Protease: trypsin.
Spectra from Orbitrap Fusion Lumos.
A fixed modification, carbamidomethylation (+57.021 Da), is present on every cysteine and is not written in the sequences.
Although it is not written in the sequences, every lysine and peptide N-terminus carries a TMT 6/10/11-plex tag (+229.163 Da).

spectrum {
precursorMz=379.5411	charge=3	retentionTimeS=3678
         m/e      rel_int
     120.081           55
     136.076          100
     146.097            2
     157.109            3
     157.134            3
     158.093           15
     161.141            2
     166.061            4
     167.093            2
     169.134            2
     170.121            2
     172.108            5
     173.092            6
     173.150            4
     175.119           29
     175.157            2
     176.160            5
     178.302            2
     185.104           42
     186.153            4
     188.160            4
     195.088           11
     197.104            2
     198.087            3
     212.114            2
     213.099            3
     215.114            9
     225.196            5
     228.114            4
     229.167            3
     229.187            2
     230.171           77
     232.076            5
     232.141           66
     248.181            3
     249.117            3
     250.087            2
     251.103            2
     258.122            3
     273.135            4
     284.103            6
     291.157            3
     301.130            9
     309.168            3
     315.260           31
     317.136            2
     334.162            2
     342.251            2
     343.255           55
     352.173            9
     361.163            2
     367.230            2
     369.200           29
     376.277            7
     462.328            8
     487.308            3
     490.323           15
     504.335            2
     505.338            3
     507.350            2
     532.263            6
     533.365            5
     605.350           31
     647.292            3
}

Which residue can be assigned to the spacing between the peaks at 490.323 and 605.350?
The gap comes to 115.027. The residue that fits is aspartate (D), residue mass 115.027.

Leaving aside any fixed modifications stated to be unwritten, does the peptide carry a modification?
Nope.

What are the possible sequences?
LFDYHGR (confident)

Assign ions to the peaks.
175.119 (y1), 232.141 (y2), 369.200 (y3), 185.104 (y3++), 532.263 (y4), 647.292 (y5), 343.255 (b1), 490.323 (b2), 605.350 (b3), 157.109 (y1-H2O), 158.093 (y1-NH3), 215.114 (y2-NH3), 352.173 (y3-NH3), 258.122 (y4-NH3++), 315.260 (a1), 462.328 (a2), 167.093 (internal HG-CO), 195.088 (internal HG), 273.135 (internal YH-CO), 301.130 (internal YH), 120.081 (immonium F), 136.076 (immonium Y), 230.171 (intact tag)

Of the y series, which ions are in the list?
y1, y2, y3, y4 and y5.

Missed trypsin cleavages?
No site was missed.

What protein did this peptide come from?
RNA-binding Raly-like protein (Ralyl, Q8BTF8), residues 139 to 145.

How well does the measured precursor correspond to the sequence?
The error is +3.3 ppm relative to the theoretical m/z of 379.5399.